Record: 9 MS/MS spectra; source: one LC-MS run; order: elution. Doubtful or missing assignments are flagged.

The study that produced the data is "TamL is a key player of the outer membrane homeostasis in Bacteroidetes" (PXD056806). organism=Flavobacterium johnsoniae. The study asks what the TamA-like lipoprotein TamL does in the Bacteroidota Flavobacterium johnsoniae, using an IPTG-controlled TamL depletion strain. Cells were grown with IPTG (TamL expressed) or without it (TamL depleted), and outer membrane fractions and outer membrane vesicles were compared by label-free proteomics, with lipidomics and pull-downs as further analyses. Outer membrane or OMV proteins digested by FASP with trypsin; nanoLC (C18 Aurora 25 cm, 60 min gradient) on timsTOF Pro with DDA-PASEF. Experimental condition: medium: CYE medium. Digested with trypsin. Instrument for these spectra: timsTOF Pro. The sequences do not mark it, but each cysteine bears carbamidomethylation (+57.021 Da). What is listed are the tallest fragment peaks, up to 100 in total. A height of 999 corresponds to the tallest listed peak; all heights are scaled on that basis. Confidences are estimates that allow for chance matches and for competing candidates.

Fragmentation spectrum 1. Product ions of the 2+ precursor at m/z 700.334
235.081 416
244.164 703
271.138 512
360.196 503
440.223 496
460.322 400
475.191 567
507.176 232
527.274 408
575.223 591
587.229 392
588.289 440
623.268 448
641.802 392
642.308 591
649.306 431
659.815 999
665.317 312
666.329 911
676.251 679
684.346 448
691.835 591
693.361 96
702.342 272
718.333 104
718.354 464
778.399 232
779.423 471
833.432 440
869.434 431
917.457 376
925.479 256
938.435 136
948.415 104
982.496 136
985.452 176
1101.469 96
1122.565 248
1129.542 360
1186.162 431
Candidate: VNGM(ox)GFIETPYR
Estimated probability: 90%
Bonds covered: 5 of 11
Order not shown by the fragments: V1-G3, E8-R12
Peak identities: 642.308 y11-18^2 iso1, 691.835 p-17^2, 475.191 b5, 271.138 b3, 641.802 y11-18^2, 1129.542 y9, 665.317 y5, 925.479 y7, 778.399 y6, 982.496 y8, 718.333 b7-17, 948.415 b9-17

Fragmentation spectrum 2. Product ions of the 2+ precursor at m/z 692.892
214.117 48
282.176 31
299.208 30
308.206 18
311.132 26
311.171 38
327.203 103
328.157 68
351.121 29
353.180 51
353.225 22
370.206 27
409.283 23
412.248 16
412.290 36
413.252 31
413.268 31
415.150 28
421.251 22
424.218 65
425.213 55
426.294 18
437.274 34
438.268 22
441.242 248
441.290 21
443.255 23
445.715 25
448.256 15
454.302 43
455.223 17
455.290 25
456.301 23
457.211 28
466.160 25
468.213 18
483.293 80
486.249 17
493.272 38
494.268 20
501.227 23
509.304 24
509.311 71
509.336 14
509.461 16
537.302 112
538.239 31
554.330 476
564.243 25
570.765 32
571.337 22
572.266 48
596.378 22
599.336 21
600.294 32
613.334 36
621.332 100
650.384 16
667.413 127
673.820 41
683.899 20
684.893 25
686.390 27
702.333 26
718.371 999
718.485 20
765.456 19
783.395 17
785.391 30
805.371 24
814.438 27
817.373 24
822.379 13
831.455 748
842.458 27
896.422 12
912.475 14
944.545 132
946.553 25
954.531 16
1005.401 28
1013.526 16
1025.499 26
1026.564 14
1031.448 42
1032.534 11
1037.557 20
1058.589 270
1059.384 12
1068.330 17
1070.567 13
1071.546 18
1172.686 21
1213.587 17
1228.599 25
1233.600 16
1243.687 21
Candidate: AAAINIIPSSTGAAK
Estimated probability: 90%
Bonds covered: 6 of 14
Order not shown by the fragments: S9-K15
Peak identities: 718.371 y8, 831.455 y9, 554.330 b6, 1058.589 y11, 441.242 b5, 944.545 y10, 667.413 b7, 537.302 b6-17, 327.203 b4, 621.332 y7, 424.218 b5-17, 214.117 b3, 454.302 int(INII), 613.334 y13-17^2, 413.252 a5, 299.208 a4, 370.206 int(AAIN), 814.438 y9-17, 501.227 int(PSSTGA), 438.268 int(NIIP), 683.899 p-18^2, 650.384 b7-17

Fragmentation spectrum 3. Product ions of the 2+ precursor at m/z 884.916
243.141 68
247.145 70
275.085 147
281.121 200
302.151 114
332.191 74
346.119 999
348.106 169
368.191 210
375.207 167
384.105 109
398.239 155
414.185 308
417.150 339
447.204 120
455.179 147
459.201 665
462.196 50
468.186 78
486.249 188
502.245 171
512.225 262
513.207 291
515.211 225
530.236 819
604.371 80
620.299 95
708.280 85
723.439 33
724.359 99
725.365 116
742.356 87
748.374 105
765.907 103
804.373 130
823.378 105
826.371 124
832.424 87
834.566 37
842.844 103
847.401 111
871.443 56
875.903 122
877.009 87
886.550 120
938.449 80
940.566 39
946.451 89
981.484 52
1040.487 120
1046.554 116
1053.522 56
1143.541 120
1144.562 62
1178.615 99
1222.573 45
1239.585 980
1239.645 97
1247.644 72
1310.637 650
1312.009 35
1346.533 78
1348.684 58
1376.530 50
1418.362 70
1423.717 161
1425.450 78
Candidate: CNAIAPGFIETEM(ox)TAK
Estimated probability: 90%
Bonds covered: 5 of 15
Order not shown by the fragments: C1-N2, P6-F8, I9-K16
Peak identities: 346.119 b3, 1239.585 y11, 530.236 b5, 459.201 b4, 1310.637 y12, 513.207 b5-17, 512.225 b5-18, 502.245 a5, 1423.717 y13, 275.085 b2, 875.903 p-18^2, 302.151 int(PGF), 620.299 y11^2, 938.449 y8, 1222.573 y11-17

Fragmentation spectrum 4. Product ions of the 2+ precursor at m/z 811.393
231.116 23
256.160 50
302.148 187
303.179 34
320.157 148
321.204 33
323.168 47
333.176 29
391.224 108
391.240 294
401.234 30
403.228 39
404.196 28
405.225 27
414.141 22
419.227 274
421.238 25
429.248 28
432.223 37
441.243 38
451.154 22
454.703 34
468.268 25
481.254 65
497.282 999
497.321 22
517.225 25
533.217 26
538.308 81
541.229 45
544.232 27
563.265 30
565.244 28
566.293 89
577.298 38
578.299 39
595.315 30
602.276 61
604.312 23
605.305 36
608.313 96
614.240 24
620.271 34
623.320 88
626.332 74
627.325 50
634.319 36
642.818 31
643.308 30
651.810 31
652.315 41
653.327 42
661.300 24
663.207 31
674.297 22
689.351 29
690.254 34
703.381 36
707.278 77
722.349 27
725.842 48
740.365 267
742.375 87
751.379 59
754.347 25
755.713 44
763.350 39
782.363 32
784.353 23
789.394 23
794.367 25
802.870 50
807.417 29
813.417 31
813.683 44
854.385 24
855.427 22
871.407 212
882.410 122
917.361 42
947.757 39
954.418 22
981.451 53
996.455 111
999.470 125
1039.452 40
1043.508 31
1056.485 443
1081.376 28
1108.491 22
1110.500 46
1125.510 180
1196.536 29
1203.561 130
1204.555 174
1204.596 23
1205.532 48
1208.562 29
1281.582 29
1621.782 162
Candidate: ATFVFGQMNEPPGAR
Estimated probability: 99%
Bonds covered: 9 of 14
Order not shown by the fragments: A1-F3, G13-R15
Peak identities: 497.282 y5, 1056.485 y10, 419.227 b4, 740.365 y7, 871.407 y8, 302.148 b3-18, 1125.510 b10, 1204.555 b11-18, 1621.782 p, 320.157 b3, 1203.561 y11, 999.470 y9, 882.410 b8, 996.455 b9, 608.313 y6-18, 566.293 b5, 623.320 b6, 626.332 y6, 602.276 y11^2, 751.379 b7, 981.451 y9-18, 802.870 p-17^2, 1205.532 b11-17, 323.168 int(PPGA), 652.315 y12^2 iso1, 1039.452 y10-17, 432.223 int(VFGQ), 605.305 b6-18, 303.179 y3, 642.818 y12-18^2, 651.810 y12^2, 643.308 y12-17^2, 722.349 y7-18, 854.385 y8-17, 1108.491 b10-17

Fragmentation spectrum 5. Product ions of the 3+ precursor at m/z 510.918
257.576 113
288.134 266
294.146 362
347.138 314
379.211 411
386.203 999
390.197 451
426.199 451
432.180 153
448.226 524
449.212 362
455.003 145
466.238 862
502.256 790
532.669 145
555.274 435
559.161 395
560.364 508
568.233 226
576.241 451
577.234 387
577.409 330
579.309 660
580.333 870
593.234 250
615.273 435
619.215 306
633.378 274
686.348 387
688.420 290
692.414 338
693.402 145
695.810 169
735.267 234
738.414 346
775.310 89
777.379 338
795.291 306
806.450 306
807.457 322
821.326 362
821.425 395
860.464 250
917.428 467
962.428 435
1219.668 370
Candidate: NMTGYSANLISGFR
Estimated probability: 90%
Bonds covered: 5 of 13
Order not shown by the fragments: N1-T3, G4-A7, G12-R14
Peak identities: 386.203 int(SANL), 466.238 y4, 448.226 y4-18, 379.211 y3, 449.212 y4-17, 821.326 b8-18, 692.414 y6, 347.138 b3, 806.450 y7, 860.464 y8-17

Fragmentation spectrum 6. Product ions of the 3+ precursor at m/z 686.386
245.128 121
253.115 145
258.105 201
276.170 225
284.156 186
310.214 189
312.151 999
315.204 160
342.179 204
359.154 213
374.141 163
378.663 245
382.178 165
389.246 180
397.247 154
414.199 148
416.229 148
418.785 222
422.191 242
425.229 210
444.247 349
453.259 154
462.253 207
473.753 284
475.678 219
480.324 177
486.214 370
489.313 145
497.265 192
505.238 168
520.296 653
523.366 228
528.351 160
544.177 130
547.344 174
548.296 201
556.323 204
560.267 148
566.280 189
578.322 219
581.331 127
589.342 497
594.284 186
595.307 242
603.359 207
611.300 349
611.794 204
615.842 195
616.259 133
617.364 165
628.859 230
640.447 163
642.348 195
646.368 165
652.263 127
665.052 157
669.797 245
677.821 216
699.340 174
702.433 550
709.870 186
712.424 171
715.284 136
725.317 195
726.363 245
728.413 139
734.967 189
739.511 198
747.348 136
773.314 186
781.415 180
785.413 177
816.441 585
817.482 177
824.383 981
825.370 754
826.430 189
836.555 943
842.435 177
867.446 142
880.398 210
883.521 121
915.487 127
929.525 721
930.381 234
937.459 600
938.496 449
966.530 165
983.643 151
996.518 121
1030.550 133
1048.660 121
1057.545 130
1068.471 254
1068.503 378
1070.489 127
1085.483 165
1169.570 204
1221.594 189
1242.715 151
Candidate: HGPIALIDEQM(ox)PVIVIAPK
Estimated probability: 90%
Bonds covered: 8 of 18
Order not shown by the fragments: H1-P3, I4-L6, D8-E9, Q10-M11, I14-I16, A17-K19
Peak identities: 836.555 y8, 702.433 b7, 589.342 b6, 611.300 b11^2, 473.753 b9^2, 418.785 y8^2, 556.323 y10^2, 739.511 y7, 1221.594 b11, 640.447 y6, 315.204 y3, 665.052 p-64^3, 1057.545 b10-17, 883.521 y16^2

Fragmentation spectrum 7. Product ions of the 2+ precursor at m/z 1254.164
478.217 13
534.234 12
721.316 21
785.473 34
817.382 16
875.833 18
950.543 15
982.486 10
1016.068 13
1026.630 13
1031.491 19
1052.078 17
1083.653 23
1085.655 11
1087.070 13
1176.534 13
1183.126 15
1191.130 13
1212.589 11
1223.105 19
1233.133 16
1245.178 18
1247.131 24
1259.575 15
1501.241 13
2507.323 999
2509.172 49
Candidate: QYNAPFLFETNVGAGLPIIDTVK
Estimated probability: 60%
Could also be: something unlisted (confidence 40%)
Peak identities: 2507.323 p, 785.473 y7, 1083.653 y11, 1245.178 p-18^2, 817.382 b7-17, 1026.630 y10, 1016.068 y19^2

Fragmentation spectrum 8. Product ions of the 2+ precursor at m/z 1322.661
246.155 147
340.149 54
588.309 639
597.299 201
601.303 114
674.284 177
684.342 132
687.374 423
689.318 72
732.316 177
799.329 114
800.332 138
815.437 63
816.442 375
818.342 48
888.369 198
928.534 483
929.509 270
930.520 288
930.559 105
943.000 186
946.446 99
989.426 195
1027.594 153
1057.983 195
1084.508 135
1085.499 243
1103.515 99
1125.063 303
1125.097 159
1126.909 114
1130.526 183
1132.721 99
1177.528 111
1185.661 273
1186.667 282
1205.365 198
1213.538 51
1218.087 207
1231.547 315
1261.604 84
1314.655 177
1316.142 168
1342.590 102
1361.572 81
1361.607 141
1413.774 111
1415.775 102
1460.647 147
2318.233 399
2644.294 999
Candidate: (pyro)-QVEGFESGATLEEVGTVLQVGDGIAR
Estimated probability: 90%
Bonds covered: 12 of 25
Order not shown by the fragments: Q1-E3, G4-S7, G8-A9, L11-E12, E13-V14, G15-T16, G21-I24, A25-R26
Peak identities: 2644.294 p, 588.309 y6, 928.534 y9, 687.374 y7, 1231.547 b12, 1186.667 y12 iso1, 1185.661 y12, 1085.499 b11-17, 888.369 b9, 989.426 b10, 943.000 y19^2, 1027.594 y10, 246.155 y2, 1084.508 b11-18, 799.329 b8-18, 1413.774 y14, 1342.590 b13-18, 815.437 y8, 340.149 b3, 1213.538 b12-18

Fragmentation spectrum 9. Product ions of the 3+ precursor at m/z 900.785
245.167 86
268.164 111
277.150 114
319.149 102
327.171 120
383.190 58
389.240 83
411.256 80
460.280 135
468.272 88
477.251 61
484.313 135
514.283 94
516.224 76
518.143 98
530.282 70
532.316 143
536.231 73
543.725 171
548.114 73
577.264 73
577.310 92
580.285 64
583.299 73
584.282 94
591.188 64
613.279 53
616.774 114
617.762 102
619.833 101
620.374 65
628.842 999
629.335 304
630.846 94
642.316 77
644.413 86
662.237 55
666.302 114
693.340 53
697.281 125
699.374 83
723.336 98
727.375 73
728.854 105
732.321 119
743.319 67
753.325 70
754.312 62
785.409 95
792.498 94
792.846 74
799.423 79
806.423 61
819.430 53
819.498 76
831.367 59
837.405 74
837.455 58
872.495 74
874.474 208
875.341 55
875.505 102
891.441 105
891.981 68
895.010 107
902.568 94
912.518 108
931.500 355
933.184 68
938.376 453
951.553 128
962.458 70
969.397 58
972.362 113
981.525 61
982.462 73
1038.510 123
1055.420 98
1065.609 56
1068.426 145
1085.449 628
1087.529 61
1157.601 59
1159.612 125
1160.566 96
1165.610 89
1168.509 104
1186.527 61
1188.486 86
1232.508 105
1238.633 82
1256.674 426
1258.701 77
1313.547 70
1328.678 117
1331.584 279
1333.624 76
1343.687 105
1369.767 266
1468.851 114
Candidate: YLSGDTDADFFVLPDIGTEIAAIEK
Estimated probability: 99%
Bonds covered: 12 of 24
Order not shown by the fragments: Y1-L2, S3-D5, T6-D9, D15-I16, T18-A21, I23-K25
Peak identities: 628.842 y12^2, 1085.449 b10, 938.376 b9, 1256.674 y12, 931.500 y9, 1331.584 b12, 1369.767 y13, 874.474 y8, 460.280 y4, 1159.612 y11, 277.150 b2, 1468.851 y14, 1232.508 b11, 619.833 y12-18^2, 1160.566 y22-17^2, 514.283 y5-17, 389.240 y3, 536.231 b5, 1313.547 b12-18, 383.190 int(PDIG)